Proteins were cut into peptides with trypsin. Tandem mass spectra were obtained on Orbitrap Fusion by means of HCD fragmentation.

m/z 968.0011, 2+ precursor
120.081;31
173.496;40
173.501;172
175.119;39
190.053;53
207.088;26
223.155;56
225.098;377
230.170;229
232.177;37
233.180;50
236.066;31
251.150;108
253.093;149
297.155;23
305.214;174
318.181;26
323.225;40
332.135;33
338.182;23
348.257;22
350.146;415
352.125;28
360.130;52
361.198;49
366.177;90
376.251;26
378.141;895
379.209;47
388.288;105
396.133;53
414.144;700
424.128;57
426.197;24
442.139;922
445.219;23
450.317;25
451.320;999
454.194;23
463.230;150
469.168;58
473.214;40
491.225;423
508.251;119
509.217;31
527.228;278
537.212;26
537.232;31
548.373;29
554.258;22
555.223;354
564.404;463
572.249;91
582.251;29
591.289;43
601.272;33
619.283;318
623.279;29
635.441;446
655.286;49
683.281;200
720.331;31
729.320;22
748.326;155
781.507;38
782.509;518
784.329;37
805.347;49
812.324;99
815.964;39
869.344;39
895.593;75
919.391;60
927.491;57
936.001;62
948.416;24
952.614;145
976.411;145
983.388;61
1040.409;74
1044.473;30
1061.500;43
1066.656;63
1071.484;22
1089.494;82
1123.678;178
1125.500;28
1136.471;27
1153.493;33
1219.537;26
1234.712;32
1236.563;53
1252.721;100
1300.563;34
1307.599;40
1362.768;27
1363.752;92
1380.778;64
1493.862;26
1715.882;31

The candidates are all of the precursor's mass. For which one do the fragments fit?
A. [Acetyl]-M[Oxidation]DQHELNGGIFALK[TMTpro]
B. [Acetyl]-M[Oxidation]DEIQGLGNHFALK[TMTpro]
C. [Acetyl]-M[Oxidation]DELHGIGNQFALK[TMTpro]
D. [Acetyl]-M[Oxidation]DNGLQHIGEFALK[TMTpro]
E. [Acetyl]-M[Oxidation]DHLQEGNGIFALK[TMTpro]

E, that is, [Acetyl]-M[Oxidation]DHLQEGNGIFALK[TMTpro].

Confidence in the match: 0.99
Fragment ions:
120.081 → imm. F
190.053 → b1+
223.155 → internal HL-CO
225.098 → internal DH-CO
251.150 → internal HL
253.093 → internal DH
305.214 → intact tag
318.181 → internal GIF
366.177 → internal DHL
378.141 → b3-CH4SO+
379.209 → internal HLQ
414.144 → a3+
424.128 → b3-H2O+
442.139 → b3+
451.320 → y1+
491.225 → b4-CH4SO+
508.251 → internal HLQE
527.228 → a4+
537.212 → b4-H2O+
555.223 → b4+
564.404 → y2+
619.283 → b5-CH4SO+
635.441 → y3+
655.286 → a5+
683.281 → b5+
748.326 → b6-CH4SO+
782.509 → y4+
784.329 → a6+
805.347 → b7-CH4SO+
812.324 → b6+
815.964 → y12++
869.344 → b7+
895.593 → y5+
919.391 → b8-CH4SO+
936.001 → precursor-CH4SO++
952.614 → y6+
976.411 → b9-CH4SO+
983.388 → b8+
1040.409 → b9+
1066.656 → y7+
1089.494 → b10-CH4SO+
1123.678 → y8+
1125.500 → a10+
1136.471 → b10-NH3+
1153.493 → b10+
1234.712 → y9-H2O+
1236.563 → b11-CH4SO+
1252.721 → y9+
1300.563 → b11+
1307.599 → b12-CH4SO+
1362.768 → y10-H2O+
1363.752 → y10-NH3+
1380.778 → y10+
1493.862 → y11+